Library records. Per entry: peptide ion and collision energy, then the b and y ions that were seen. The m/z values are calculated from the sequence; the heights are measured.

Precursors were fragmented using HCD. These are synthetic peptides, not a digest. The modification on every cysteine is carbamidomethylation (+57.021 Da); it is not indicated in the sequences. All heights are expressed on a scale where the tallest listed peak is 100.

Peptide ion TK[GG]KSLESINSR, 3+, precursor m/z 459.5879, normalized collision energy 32
BEGIN PEAKS
175.119 11 "y1",
245.143 1 "y4(2+)",
262.151 11 "y2",
288.659 2 "y5(2+)",
336.706 4 "b5(2+)",
376.194 88 "y3",
401.227 2 "b6(2+)",
444.743 2 "b7(2+)",
472.288 3 "b3",
489.278 33 "y4",
517.285 4 "y9(2+)",
559.320 9 "b4",
576.310 100 "y5",
638.354 2 "y10(2+)",
672.404 9 "b5",
705.353 44 "y6",
801.446 6 "b6",
818.437 6 "y7",
888.479 9 "b7",
905.469 9 "y8",
1033.564 2 "y9"
END PEAKS

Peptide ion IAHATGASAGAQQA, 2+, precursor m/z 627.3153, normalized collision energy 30
BEGIN PEAKS
218.114 61 "y2",
346.172 11 "y3",
390.704 1 "b9(2+)",
417.209 2 "y4",
419.214 26 "b10(2+)",
454.733 29 "b11(2+)",
474.231 3 "y5",
518.762 27 "b12(2+)",
551.294 2 "b6",
582.791 19 "b13(2+)",
622.331 10 "b7",
780.400 24 "b9",
837.421 47 "b10",
908.458 100 "b11",
1036.517 79 "b12"
END PEAKS

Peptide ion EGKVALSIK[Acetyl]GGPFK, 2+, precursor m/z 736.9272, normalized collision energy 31
BEGIN PEAKS
147.113 6 "y1",
294.181 2 "y2",
315.166 13 "b3",
391.234 12 "y3",
414.235 33 "b4",
448.255 13 "y4",
485.272 15 "b5",
505.277 32 "y5",
598.356 10 "b6",
643.895 10 "y12(2+)",
672.406 5 "y13(2+)",
675.382 27 "y6",
685.388 3 "b7",
788.466 15 "y7",
798.472 2 "b8",
875.499 67 "y8",
968.578 2 "b9",
988.583 51 "y9",
1059.620 100 "y10",
1082.620 1 "b11",
1158.688 41 "y11",
1326.742 1 "b13"
END PEAKS